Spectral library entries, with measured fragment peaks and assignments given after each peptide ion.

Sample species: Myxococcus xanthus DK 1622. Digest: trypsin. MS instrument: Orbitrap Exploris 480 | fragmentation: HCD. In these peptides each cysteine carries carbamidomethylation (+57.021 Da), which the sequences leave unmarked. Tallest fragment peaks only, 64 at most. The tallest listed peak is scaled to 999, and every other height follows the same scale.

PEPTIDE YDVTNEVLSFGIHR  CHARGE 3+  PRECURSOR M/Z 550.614
251.10	371	a2
268.17	83	?
271.14	87	?
279.10	489	b2
289.17	50	?
297.16	57	?
312.18	171	y2
314.17	55	?
315.17	79	y5++
319.11	81	?
336.14	67	?
343.16	141	int(NEV)
345.14	223	int(TNE)
358.70	88	y6++
378.17	52	b3
379.20	87	?
384.22	53	?
397.21	111	?
402.25	88	?
415.23	72	y7++
425.26	63	y3
427.18	77	?
444.21	171	int(VTNE)
482.28	501	y4
515.33	82	?
532.31	60	?
542.80	54	?
559.24	69	?
567.32	50	?
572.35	332	?
586.31	91	y10++
586.82	95	y10++ iso1
614.39	194	?
628.84	62	?
629.35	344	y5
636.83	165	y11++
637.34	101	?
657.36	52	?
678.79	69	?
685.44	158	?
686.43	62	?
699.36	53	y6-NH3
702.38	99	?
705.28	78	b6-NH3
713.91	159	?
716.38	999	y6
719.88	70	?
720.39	88	?
722.29	185	b6
723.31	67	?
731.39	51	?
742.81	56	?
743.46	105	?
743.88	101	y13++
776.41	160	?
786.48	170	?
804.34	56	b7-NH3
821.37	58	b7
829.47	902	y7
872.48	54	?
928.53	254	y8
932.49	67	?
1057.59	124	y9
1171.63	58	y10
P(correct): 99%

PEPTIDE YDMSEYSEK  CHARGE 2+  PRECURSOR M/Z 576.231
251.07	16	?
251.10	525	a2
258.15	51	y2-H2O
261.16	20	?
262.07	12	?
276.16	52	y2
279.10	667	b2
310.08	17	?
330.11	23	int(MSE-H2O)
331.12	15	?
348.12	23	int(MSE)
355.07	35	?
362.14	43	int(SEY-H2O)
363.19	215	y3
380.14	45	int(SEY)
410.14	26	b3
437.19	45	y7++
445.14	15	?
448.22	15	?
449.16	14	?
451.16	19	?
463.15	14	?
467.18	15	int(SEYS)
468.24	21	?
477.16	12	?
479.16	20	b4-H2O
480.75	18	?
489.27	16	?
491.27	17	?
508.24	17	y4-H2O
519.27	13	?
519.77	27	?
526.25	215	y4
553.75	15	?
554.26	16	?
557.77	26	?
558.30	18	?
566.78	32	?
567.72	21	precursor-NH3++
578.21	21	?
580.21	19	?
598.22	15	?
608.21	14	b5-H2O
626.22	18	?
637.29	33	y5-H2O
655.29	174	y5
689.39	14	?
690.39	24	?
691.38	27	?
695.25	13	?
724.31	64	y6-H2O
725.44	13	?
727.27	18	?
742.33	710	y6
802.42	15	?
819.43	27	?
820.44	43	?
825.38	19	?
855.36	63	y7-H2O
873.21	17	?
873.37	999	y7
925.54	13	?
970.38	79	y8-H2O
988.39	788	y8
P(correct): 99%